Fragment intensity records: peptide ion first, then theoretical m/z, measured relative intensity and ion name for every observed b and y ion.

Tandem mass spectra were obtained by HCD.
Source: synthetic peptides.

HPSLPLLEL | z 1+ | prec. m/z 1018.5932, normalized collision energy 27
235.119[85] (b2+)
322.151[9] (b3+)
374.229[6] (y3+)
435.235[55] (b4+)
532.288[6] (b5+)
584.365[100] (y5+)
645.372[11] (b6+)
697.449[28] (y6+)
758.456[28] (b7+)
784.482[15] (y7+)
881.534[63] (y8+)
887.499[38] (b8+)

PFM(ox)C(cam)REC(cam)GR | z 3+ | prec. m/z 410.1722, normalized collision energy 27
175.119[1] (y1+)
232.140[1] (y2+)
245.128[5] (b2+)
339.161[2] (y5++)
354.651[1] (b5++)
392.164[5] (b3+)
392.171[5] (y3+)
419.173[10] (b6++)
419.176[10] (y6++)
492.694[38] (y7++)
521.214[4] (y4+)
566.228[100] (y8++)

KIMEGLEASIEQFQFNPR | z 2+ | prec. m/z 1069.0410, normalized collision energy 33
175.119[18] (y1+)
242.186[13] (b2+)
272.172[55] (y2+)
373.227[21] (b3+)
386.215[23] (y3+)
502.269[13] (b4+)
533.283[25] (y4+)
559.291[8] (b5+)
661.342[25] (y5+)
672.375[23] (b6+)
801.417[16] (b7+)
808.410[32] (y6+)
872.455[15] (b8+)
936.469[47] (y7+)
959.487[11] (b9+)
1065.511[79] (y8+)
1072.571[7] (b10+)
1178.595[38] (y9+)
1201.613[6] (b11+)
1265.627[89] (y10+)
1336.664[100] (y11+)
1465.707[88] (y12+)
1476.740[3] (b13+)
1578.791[21] (y13+)
1635.812[65] (y14+)
1764.855[29] (y15+)
1895.896[28] (y16+)